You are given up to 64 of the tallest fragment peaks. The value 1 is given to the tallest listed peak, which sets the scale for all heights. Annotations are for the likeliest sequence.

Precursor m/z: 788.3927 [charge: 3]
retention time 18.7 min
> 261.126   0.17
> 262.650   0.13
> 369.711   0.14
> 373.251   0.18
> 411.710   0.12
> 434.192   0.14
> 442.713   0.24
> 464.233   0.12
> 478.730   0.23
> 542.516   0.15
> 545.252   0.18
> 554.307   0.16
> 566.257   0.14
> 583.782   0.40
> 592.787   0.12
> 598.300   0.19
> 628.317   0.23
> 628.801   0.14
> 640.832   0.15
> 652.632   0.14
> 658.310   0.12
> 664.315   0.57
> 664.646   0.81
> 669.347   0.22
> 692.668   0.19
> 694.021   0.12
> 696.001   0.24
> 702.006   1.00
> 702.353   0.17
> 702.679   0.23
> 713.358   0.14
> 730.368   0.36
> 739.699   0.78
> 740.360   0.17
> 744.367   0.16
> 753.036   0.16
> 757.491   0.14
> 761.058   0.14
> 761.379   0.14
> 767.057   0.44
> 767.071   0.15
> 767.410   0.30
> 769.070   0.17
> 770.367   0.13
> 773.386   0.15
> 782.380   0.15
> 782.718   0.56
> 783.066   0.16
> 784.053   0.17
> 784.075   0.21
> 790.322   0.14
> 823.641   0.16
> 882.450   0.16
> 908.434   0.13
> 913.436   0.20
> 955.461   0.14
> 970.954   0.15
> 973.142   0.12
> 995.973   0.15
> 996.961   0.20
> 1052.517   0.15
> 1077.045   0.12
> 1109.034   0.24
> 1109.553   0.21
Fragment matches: 373.25 (y(3)), 744.37 (y(6)), 640.83 (y(11)^2+), 669.35 (y(12)^2+), 740.36 (y(14)^2+), 442.71 (b(9)^2+), 955.46 (b(10)), 592.79 (b(13)^2+), 628.32 (b(14)^2+), 995.97 (b(20)^2+), 1052.52 (b(21)^2+), 1109.03 (b(22)^2+), 583.78 (b(13)-H2O^2+), 913.44 (b(19)-H2O^2+), 767.06 (parent-CH4SO^3+), 782.38 (parent-H2O^3+), 782.72 (parent-NH3^3+)
What it could be: {"AQRADVGGEAAGTAINHSHM(ox)LLQ": "90%"}
Molecular formula: C97H159N33O34S; Calculated mass: 2362.1448 Da; Precursor mass error: +4.9 ppm; Bond coverage: 10 of 22; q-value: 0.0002; Source protein: BTB/POZ domain-containing protein 17 (Btbd17, Q9DB72); Residues: 29-51; Species: Mus musculus

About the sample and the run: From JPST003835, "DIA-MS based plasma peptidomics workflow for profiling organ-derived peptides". The biological source of the sample is Mus musculus. Sample details: material: cerebellum; extract: endogenous peptide extract. Protease: none. Instrument of acquisition: timsTOF HT.